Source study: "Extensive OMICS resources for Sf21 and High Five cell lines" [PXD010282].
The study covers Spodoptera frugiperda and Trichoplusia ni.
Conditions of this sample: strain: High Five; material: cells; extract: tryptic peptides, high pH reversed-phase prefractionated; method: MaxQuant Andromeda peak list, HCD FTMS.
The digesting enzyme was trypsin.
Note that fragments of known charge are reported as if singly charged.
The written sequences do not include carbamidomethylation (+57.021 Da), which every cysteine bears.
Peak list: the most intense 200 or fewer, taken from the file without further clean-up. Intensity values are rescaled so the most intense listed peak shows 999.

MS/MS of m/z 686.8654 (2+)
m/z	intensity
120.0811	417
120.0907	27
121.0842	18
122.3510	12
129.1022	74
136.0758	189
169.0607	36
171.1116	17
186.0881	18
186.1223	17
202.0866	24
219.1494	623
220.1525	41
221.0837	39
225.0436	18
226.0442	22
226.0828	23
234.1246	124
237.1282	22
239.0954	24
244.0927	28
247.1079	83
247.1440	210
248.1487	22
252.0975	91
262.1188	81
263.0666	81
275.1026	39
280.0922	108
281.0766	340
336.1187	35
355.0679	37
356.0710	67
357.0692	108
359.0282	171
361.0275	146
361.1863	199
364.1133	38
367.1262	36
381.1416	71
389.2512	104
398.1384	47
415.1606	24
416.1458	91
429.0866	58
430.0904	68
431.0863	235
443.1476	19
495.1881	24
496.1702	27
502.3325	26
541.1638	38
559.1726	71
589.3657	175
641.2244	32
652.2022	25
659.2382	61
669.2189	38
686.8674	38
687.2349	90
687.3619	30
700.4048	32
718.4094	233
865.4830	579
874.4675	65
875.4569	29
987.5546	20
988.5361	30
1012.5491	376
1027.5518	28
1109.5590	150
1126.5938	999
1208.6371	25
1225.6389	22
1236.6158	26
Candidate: FVNFFESLGGKK
Confidence in the match: 99%
Matched intensity: 60% | Backbone bonds with an ion: 8 of 11 | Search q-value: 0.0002 | Neutral mass: 1371.716 Da | Order taken from the database: G9-K12
Peak identities: 389.2512 [y(4)] | 502.3325 [y(5)] | 589.3657 [y(6)] | 718.4094 [y(7)] | 865.4830 [y(8)] | 1012.5491 [y(9)] | 1126.5938 [y(10)] | 1225.6389 [y(11)] | 247.1440 [b(2)] | 361.1863 [b(3)] | 129.1022 [y(1)-H2O] | 700.4048 [y(7)-H2O] | 1109.5590 [y(10)-NH3] | 1208.6371 [y(11)-NH3] | 219.1494 [a(2)] | 686.8674 [p++] | 171.1116 [int LG] | 186.1223 [int GK] | 234.1246 [int NF-CO] | 262.1188 [int NF] | 120.0811 [immonium F] | 121.0842 [immonium F isotope] | 220.1525 [a(2) isotope] | 248.1487 [b(2) isotope]